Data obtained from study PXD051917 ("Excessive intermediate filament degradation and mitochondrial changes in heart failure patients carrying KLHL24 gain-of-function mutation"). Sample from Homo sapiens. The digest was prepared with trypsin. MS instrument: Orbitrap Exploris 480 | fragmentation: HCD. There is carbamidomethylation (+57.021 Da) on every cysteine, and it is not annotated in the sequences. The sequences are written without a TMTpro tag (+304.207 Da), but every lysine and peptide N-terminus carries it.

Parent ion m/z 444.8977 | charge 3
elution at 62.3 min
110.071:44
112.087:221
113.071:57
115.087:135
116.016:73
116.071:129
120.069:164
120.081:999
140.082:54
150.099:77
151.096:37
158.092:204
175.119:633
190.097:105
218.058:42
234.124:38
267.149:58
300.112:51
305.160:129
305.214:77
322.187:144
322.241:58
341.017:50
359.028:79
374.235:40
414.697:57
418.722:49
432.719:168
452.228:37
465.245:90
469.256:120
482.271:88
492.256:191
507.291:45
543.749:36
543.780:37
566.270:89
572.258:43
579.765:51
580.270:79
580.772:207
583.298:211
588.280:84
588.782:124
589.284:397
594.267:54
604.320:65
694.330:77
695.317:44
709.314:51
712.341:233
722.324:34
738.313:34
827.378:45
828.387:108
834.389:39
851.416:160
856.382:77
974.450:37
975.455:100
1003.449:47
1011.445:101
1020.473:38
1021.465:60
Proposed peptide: CRENFFR
Confidence in the match: 0.99
Other possibilities: -
Modified residues: only the fixed ones | Elemental formula: C52[13C]7H90N16[15N]2O15S | Explained intensity: 51% | Taxon: Homo sapiens | Neutral mass: 1331.671 Da | Residues the ladder does not order: none
Labelled peaks:
m/z 112.087: R-17 immonium
m/z 120.081: F immonium
m/z 158.092: y1-17
m/z 175.119: y1
m/z 305.160: y2-17
m/z 305.214: tag ion
m/z 322.187: y2
m/z 432.719: b4^2+
m/z 452.228: y3-17
m/z 465.245: b1
m/z 469.256: y3
m/z 566.270: y4-17
m/z 583.298: y4
m/z 604.320: b2-17
m/z 694.330: y5-18
m/z 695.317: y5-17
m/z 712.341: y5
m/z 851.416: y6-17